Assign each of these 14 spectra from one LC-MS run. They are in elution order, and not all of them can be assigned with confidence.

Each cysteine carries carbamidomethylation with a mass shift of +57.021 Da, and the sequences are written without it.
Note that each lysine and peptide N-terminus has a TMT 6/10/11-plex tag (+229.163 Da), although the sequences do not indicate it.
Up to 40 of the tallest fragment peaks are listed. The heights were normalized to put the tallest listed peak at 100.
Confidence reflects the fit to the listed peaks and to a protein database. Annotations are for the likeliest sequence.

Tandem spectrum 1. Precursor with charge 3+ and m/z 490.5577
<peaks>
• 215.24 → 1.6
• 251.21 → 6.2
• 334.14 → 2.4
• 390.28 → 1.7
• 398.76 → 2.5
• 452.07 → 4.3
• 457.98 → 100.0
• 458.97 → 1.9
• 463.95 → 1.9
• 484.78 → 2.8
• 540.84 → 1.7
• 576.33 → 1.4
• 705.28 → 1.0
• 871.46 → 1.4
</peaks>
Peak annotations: 390.28 y4+; 576.33 y6+; 705.28 y7+; 871.46 y9-H3PO4+; 334.14 b4-H3PO4++; 398.76 b5-H3PO4++; 457.98 parent-H3PO4+++; 484.78 parent-H2O+++
Candidates, best first: {"RDPS(ph)EGEASGR": "90%"}

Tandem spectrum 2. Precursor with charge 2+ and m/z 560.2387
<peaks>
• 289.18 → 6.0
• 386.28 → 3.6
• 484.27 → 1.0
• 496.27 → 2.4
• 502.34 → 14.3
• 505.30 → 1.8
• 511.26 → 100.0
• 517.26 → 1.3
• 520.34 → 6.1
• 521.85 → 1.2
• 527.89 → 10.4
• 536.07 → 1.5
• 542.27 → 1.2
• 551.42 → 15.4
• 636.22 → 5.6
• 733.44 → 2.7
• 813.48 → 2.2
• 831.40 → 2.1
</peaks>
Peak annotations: 289.18 y2+; 636.22 y5+; 484.27 b2+; 831.40 b5+; 386.28 b2-H3PO4+; 517.26 b3-H3PO4+; 733.44 b5-H3PO4+; 813.48 b5-H2O+; 511.26 parent-H3PO4++; 551.42 parent-H2O++
Candidates, best first: {"SS(ph)MSENR": "60%", "S(ph)SMSENR": "40%"}

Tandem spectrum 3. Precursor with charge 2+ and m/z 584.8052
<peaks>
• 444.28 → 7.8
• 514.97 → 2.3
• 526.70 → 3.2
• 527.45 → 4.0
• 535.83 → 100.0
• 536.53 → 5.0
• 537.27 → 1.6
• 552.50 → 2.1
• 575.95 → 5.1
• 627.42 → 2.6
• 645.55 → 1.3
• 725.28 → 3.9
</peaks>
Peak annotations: 444.28 y4+; 725.28 b4+; 627.42 b4-H3PO4+; 535.83 parent-H3PO4++; 575.95 parent-H2O++
Candidates, best first: {"RGS(ph)DIGVR": "60%"}

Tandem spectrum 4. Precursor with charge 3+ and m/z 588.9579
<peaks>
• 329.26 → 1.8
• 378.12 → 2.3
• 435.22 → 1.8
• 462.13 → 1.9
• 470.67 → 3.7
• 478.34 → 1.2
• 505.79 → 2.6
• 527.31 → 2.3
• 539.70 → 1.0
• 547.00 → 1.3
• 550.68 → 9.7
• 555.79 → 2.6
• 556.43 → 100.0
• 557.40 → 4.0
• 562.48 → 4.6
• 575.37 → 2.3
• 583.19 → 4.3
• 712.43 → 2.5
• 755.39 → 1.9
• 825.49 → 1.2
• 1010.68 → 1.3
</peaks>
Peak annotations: 575.37 y5+; 712.43 y6+; 825.49 y7+; 1010.68 y9+; 505.79 y9++; 755.39 b4+; 378.12 b4++; 470.67 b6++; 527.31 b7++; 478.34 b7-H3PO4++; 556.43 parent-H3PO4+++; 583.19 parent-H2O+++
Candidates, best first: {"S(ph)RSDNALHLASER": "70%", "SRS(ph)DNALHLASER": "30%"}

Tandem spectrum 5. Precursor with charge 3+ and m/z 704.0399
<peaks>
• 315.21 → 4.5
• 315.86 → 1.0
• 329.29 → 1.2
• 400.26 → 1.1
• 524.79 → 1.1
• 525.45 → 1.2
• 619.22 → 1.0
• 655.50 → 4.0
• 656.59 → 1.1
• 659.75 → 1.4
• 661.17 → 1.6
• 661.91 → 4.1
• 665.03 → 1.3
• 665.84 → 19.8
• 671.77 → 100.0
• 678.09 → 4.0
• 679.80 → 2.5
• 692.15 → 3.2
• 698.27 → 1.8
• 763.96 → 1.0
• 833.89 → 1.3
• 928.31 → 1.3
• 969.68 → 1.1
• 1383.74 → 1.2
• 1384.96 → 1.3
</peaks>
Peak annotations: 315.21 y3++; 329.29 b1+; 1383.74 b13-H3PO4+; 692.15 b13-H3PO4++; 671.77 parent-H3PO4+++
Candidates, best first: {"VASPSQGQVGSSS(ph)PKR": "75%", "VASPSQGQVGS(ph)SSPKR": "5%", "VASPSQGQVGSS(ph)SPKR": "5%"}

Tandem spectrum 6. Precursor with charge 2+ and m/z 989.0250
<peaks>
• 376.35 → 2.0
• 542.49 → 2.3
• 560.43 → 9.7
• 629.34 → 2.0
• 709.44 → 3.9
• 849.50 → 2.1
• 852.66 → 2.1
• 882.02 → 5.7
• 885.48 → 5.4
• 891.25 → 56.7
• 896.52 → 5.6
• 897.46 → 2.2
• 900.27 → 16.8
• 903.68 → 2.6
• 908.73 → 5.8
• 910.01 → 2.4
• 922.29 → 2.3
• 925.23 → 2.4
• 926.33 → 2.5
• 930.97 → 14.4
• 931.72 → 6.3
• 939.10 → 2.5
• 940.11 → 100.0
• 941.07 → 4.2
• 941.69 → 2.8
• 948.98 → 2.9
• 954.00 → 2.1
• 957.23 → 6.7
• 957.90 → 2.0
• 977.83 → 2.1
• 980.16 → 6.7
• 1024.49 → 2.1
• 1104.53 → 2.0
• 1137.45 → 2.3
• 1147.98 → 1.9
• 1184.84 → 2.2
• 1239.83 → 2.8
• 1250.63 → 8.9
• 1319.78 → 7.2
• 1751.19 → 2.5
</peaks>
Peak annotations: 376.35 y1+; 560.43 y3+; 1250.63 b8+; 542.49 y3-H2O+; 629.34 y4-H3PO4+; 896.52 y7-H3PO4+; 885.48 b5-H3PO4+; 1319.78 b9-H3PO4+; 940.11 parent-H3PO4++; 980.16 parent-H2O++
Candidates, best first: {"AGTKS(ph)PAVS(ph)PSK": "80%", "AGT(ph)KSPAVS(ph)PSK": "5%"}

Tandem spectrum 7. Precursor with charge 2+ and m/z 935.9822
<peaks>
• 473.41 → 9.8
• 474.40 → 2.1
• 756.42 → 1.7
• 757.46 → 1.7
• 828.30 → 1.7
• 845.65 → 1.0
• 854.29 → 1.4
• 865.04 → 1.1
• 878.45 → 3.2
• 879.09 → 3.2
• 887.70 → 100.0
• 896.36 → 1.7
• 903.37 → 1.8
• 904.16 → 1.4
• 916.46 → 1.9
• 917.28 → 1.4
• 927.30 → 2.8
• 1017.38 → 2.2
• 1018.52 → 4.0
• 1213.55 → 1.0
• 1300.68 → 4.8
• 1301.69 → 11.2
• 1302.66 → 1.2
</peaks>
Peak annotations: 473.41 y2+; 1017.38 b8+; 756.42 y5-H3PO4+; 1213.55 b10-H2O+; 1300.68 b11-H3PO4+; 474.40 y2+ isotope
Candidates, best first: {"GSAQESLDTIS(ph)PK": "50%", "GSAQESLDT(ph)ISPK": "10%"}

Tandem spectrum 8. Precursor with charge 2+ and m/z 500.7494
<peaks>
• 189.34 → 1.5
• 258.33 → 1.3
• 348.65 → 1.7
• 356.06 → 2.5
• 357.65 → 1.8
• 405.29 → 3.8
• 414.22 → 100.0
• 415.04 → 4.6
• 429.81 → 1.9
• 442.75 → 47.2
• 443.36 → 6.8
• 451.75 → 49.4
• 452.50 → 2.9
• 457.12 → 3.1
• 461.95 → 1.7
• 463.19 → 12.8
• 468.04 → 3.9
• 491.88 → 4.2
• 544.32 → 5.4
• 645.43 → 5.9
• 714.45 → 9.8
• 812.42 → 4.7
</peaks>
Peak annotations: 356.06 y3+; 457.12 y4+; 544.32 b3+; 645.43 b4+; 812.42 b5+; 258.33 y3-H3PO4+; 414.22 b2-NH3+; 714.45 b5-H3PO4+; 451.75 parent-H3PO4++; 491.88 parent-H2O++; 415.04 b2-NH3+ isotope
Candidates, best first: {"SNITS(ph)LG": "95%"}

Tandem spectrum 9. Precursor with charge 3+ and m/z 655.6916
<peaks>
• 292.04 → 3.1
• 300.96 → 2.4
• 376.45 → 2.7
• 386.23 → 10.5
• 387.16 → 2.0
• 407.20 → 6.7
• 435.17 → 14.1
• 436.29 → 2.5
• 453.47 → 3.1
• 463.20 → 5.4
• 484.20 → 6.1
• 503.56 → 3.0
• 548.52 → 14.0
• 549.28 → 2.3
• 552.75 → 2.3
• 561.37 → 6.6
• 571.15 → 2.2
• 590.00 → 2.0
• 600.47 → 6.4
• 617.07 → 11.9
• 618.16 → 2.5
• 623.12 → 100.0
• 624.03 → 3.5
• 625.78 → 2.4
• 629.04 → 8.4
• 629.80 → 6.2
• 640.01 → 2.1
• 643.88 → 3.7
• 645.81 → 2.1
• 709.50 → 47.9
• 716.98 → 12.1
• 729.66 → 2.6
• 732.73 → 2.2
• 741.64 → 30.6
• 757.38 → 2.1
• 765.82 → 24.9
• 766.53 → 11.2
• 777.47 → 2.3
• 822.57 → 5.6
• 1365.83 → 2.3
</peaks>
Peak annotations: 376.45 y1+; 463.20 y2+; 600.47 y3+; 300.96 y3++; 741.64 y11++; 484.20 b2+; 777.47 b5+; 453.47 b6++; 1365.83 b10+; 386.23 b2-H3PO4+; 561.37 b8-H2O++; 623.12 parent-H3PO4+++; 387.16 b2-H3PO4+ isotope
Candidates, best first: {"SS(ph)PPVQFSLLHSK": "75%", "S(ph)SPPVQFSLLHSK": "15%"}

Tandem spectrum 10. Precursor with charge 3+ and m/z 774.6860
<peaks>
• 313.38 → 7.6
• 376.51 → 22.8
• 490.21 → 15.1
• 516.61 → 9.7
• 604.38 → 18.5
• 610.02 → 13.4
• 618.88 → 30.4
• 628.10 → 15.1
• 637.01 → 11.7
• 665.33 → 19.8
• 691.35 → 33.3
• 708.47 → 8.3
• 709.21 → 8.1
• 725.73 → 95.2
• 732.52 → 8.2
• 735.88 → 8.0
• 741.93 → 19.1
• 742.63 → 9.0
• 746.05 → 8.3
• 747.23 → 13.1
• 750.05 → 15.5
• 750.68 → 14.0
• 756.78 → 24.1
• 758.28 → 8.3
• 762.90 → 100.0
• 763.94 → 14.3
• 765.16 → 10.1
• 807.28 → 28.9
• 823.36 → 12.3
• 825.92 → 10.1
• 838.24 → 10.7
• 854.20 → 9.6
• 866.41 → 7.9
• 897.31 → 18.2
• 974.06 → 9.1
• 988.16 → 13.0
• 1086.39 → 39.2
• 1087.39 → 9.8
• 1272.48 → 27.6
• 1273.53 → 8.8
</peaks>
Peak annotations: 490.21 y2+; 604.38 y3+; 691.35 y4+; 618.88 y10++; 725.73 y12++; 1086.39 b7+; 1272.48 b8+; 637.01 b8++; 665.33 b9++; 709.21 b10++; 974.06 b16++; 807.28 b13-H2O++; 1087.39 b7+ isotope; 1273.53 b8+ isotope
Candidates, best first: {"SS(ph)DSWDVWGSGSASNNK": "45%", "SSDS(ph)WDVWGSGSASNNK": "30%", "S(ph)SDSWDVWGSGSASNNK": "25%"}

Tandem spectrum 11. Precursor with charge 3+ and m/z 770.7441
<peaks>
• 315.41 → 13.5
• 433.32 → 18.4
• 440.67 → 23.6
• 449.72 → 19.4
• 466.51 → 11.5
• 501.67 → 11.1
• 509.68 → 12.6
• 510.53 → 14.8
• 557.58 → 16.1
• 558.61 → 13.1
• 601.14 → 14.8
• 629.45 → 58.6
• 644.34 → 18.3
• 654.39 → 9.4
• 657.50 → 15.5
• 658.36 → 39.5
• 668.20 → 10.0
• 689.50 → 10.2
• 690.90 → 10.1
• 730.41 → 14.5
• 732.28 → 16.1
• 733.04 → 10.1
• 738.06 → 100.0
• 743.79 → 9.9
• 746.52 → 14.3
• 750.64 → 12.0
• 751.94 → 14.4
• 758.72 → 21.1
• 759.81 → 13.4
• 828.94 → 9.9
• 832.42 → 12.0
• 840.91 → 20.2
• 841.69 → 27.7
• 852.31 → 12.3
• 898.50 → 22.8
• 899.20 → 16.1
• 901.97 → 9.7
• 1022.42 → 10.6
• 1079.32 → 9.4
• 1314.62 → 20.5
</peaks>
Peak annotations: 433.32 y2+; 629.45 y4+; 315.41 y4++; 730.41 y5+; 898.50 y7+; 449.72 y7++; 841.69 b14++; 1314.62 b11-H3PO4+; 746.52 b12-H2O++; 832.42 b14-H2O++; 840.91 b15-H3PO4++; 738.06 parent-H3PO4+++
Candidates, best first: {"MDSAVQAS(ph)LSLPATPVGK": "50%", "MDSAVQASLS(ph)LPATPVGK": "40%"}

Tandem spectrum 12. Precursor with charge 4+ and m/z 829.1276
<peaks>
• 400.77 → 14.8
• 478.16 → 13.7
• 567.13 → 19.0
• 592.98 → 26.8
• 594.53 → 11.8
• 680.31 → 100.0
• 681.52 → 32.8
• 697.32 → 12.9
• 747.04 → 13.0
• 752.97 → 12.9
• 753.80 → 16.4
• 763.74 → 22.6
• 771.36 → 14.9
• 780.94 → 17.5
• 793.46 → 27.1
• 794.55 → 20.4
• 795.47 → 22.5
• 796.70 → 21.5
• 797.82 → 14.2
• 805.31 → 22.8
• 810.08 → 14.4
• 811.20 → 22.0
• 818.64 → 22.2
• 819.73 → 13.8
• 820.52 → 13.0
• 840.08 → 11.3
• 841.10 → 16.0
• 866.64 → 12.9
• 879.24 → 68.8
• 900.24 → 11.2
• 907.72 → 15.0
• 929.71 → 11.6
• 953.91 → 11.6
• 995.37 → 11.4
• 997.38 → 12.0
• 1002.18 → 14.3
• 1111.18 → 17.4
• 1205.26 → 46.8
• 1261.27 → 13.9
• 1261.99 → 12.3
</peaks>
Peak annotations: 478.16 y4+; 680.31 y6+; 793.46 y7+; 995.37 y17++; 1111.18 y20++; 1205.26 y22++; 818.64 b6+; 1261.27 b22++; 753.80 b14-H3PO4++; 819.73 b6+ isotope
Candidates, best first: {"LSTSSLSSTGSSS(ph)LLEDSEDDLLSDSESR": "15%", "LSTSSLSS(ph)TGSSSLLEDSEDDLLSDSESR": "10%", "LSTSSLS(ph)STGSSSLLEDSEDDLLSDSESR": "10%", "LSTSSLSSTGSS(ph)SLLEDSEDDLLSDSESR": "10%"}

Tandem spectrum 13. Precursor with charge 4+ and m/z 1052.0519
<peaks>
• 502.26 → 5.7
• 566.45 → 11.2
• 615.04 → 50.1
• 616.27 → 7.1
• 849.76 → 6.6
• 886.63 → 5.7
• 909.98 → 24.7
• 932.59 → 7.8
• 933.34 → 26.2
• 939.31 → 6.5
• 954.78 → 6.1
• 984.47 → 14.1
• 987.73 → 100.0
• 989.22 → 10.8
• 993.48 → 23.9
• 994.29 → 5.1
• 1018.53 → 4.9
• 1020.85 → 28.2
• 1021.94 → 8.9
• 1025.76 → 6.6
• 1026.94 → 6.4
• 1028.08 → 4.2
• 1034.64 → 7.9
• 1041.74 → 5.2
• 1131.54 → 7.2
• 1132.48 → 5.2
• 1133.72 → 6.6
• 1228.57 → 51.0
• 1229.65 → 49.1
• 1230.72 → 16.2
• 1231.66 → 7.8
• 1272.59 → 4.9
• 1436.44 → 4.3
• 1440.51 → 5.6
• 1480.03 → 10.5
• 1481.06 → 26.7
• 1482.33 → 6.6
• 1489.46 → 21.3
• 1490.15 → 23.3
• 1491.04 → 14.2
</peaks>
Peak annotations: 1034.64 y10+; 1131.54 y11+; 566.45 y11++; 1228.57 y12+; 615.04 y12++; 909.98 b18+++; 1489.46 b20++; 993.48 b20+++; 502.26 b5-H3PO4++; 1481.06 b20-NH3++; 1132.48 y11+ isotope; 1229.65 y12+ isotope
Candidates, best first: {"ISKFS(ph)PIEEAKDVESDLASYPPPTVSSSLTSR": "40%", "ISKFSPIEEAKDVES(ph)DLASYPPPTVSSSLTSR": "25%", "ISKFSPIEEAKDVESDLAS(ph)YPPPTVSSSLTSR": "10%", "IS(ph)KFSPIEEAKDVESDLASYPPPTVSSSLTSR": "10%"}

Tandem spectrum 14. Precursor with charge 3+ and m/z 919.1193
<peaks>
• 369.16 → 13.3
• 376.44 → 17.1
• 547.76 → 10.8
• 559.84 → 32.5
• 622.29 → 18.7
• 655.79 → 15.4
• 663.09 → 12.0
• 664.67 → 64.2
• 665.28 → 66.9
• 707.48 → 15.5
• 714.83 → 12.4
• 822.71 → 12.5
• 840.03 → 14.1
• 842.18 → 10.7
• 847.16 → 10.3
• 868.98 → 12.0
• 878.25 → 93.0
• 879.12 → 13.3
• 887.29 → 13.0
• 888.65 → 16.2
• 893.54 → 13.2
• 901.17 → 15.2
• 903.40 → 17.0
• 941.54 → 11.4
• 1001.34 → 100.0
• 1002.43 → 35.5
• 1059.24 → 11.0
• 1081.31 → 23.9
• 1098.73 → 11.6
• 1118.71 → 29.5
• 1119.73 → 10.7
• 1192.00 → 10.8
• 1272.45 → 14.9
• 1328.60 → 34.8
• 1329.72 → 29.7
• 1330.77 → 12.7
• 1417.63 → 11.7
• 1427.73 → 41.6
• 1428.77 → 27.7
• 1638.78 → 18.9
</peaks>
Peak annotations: 376.44 y1+; 707.48 y4+; 893.54 y5+; 1118.71 y8+; 559.84 y8++; 665.28 y10++; 878.25 y14++; 888.65 b5+; 1001.34 b6+; 1098.73 b7+; 1328.60 b9+; 868.98 y14-H2O++; 903.40 b14++ or b6-H3PO4+; 1427.73 b10+ or y11+; 1002.43 b6+ isotope; 1119.73 y8+ isotope
Candidates, best first: {"QSS(ph)FEIPDDVPLPAGWEMAK": "45%", "QS(ph)SFEIPDDVPLPAGWEMAK": "45%"}

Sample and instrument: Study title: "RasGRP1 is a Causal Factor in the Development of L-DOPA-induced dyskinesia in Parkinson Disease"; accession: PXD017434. Biological source: Mus musculus. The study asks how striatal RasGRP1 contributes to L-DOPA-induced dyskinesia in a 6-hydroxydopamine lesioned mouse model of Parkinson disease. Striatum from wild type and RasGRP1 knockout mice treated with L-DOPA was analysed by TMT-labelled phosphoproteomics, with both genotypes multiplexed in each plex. Experimental condition: material: striatum; treatment: L-DOPA; extract: phosphopeptide enrichment (Fe-NTA). Cleavage enzyme: trypsin. Instrument: Orbitrap Fusion, CID. Expect fragment mass errors of up to 0.5 m/z.